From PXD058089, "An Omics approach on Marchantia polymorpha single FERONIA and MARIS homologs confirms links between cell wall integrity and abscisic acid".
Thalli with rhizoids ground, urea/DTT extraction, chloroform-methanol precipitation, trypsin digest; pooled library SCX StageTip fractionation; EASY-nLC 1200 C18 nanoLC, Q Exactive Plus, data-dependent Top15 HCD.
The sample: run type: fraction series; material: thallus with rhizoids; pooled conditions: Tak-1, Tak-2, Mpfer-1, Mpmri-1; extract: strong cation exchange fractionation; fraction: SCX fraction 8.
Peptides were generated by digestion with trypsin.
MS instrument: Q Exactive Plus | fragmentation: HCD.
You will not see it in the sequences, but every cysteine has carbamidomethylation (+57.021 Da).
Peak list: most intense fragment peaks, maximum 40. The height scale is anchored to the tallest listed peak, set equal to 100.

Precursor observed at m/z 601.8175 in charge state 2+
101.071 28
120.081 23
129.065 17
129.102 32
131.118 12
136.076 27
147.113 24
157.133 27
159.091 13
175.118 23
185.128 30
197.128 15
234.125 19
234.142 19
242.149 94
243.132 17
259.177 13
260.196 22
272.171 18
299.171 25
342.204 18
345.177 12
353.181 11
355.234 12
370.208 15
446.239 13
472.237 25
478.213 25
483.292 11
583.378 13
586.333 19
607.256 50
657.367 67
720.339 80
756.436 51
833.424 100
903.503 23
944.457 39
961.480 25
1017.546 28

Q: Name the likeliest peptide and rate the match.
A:
- GALQLIEDESK: 99%

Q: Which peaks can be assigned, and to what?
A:
m/z 147.113: y1
m/z 234.142: y2
m/z 478.213: y4
m/z 607.256: y5
m/z 720.339: y6
m/z 833.424: y7
m/z 961.480: y8
m/z 129.065: b2
m/z 242.149: b3
m/z 370.208: b4
m/z 483.292: b5
m/z 129.102: y1-H2O
m/z 345.177: y3-H2O
m/z 944.457: y8-NH3
m/z 472.237: y8-H2O++
m/z 353.181: b4-NH3
m/z 101.071: a2
m/z 157.133: AL-CO internal
m/z 185.128: AL internal
m/z 243.132: IE internal
m/z 355.234: LQL internal

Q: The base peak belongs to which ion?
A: The ion y7 accounts for m/z 833.424: the last 7 residues (LIEDESK), charge 1+.

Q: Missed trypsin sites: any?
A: No site was missed.